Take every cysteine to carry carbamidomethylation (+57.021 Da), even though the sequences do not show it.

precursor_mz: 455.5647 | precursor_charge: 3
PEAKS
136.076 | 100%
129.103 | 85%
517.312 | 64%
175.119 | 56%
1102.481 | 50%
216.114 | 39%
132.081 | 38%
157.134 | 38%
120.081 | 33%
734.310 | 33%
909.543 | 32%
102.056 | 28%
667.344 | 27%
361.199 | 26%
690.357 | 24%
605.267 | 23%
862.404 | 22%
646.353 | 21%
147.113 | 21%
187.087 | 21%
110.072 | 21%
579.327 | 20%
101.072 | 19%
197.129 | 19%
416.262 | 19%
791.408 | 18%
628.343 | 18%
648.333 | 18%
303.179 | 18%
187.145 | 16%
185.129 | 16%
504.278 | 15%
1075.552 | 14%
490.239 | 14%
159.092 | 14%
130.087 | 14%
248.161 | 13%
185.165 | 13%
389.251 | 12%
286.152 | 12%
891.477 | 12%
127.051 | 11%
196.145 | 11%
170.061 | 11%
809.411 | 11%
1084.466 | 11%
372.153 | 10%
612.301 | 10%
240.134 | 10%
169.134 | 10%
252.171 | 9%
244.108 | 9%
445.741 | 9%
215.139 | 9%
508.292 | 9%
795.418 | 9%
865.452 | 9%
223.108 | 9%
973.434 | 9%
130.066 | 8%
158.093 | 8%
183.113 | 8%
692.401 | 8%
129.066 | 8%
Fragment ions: {"175.119": "y1", "303.179": "y2", "416.262": "y3", "517.312": "y4", "646.353": "y5", "809.411": "y6", "185.129": "b2", "158.093": "y1-17", "286.152": "y2-17", "628.343": "y5-18", "791.408": "y6-18", "157.134": "a2", "372.153": "int NEQ", "101.072": "Imm-Q", "102.056": "Imm-E", "136.076": "Imm-Y"}
Proposed sequence: ALNEQYETLQR
Confidence: 0.99
Other candidates: none found
Elemental formula: C58H93N17O21
Calculated monoisotopic mass: 1363.6732 Da
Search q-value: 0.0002
From protein: Antigenic protein, putative (Tb04.29M18.750, Q583I6)
Stretches of unproven order: A1-L2, N3-Q5

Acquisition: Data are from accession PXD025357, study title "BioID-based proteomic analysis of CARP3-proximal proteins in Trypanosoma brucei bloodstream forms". Material from Trypanosoma brucei was analysed. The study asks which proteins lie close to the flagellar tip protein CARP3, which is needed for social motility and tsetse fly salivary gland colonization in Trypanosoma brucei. Experimental condition: material: cells; time: bloodstream form. Digestion was done with trypsin. Instrument of acquisition: Q Exactive. Where isotope peaks gave a fragment's charge, it was converted to its singly charged m/z.